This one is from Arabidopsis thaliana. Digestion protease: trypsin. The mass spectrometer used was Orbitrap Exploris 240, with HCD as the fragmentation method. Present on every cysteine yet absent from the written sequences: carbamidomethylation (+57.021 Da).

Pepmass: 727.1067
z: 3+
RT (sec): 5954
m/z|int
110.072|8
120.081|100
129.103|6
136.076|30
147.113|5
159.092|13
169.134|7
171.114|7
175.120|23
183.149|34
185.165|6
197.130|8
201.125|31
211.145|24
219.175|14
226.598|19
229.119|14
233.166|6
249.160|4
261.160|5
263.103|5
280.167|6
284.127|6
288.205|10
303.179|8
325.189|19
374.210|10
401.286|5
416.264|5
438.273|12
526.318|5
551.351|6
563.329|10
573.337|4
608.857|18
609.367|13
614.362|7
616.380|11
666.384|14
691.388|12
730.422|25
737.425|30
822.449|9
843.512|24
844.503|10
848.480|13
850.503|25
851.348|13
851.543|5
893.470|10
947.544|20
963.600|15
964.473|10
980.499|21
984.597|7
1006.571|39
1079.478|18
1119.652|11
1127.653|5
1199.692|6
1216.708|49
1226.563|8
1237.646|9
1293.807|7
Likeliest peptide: PVQILDALLPLYLNSQILR
Est. probability: 0.99
Modifications: none; Elemental formula: C102H171N25O27; Theoretical neutral mass: 2178.2776 Da; Backbone bonds with an ion: 16 of 18; Neutral mass: 2178.298 Da; Residues whose order the peaks leave open: P1-V2, S15-Q16
Matched peaks: 136.08 Y immonium, 169.13 a2+, 175.12 y1+, 183.15 LP-CO internal, 197.13 b2+, 201.13 LD-CO internal, 211.15 LP internal, 229.12 LD internal, 288.21 y2+, 325.19 b3+, 374.21 PLY internal, 401.29 y3+, 438.27 b4+, 551.35 b5+, 608.86 y10++, 616.38 y5+, 666.38 b6+, 730.42 y6+, 737.43 b7+, 843.51 y7+, 850.50 b8+, 963.60 b9+, 1006.57 y8+, 1119.65 y9+, 1199.69 y10-NH3+, 1216.71 y10+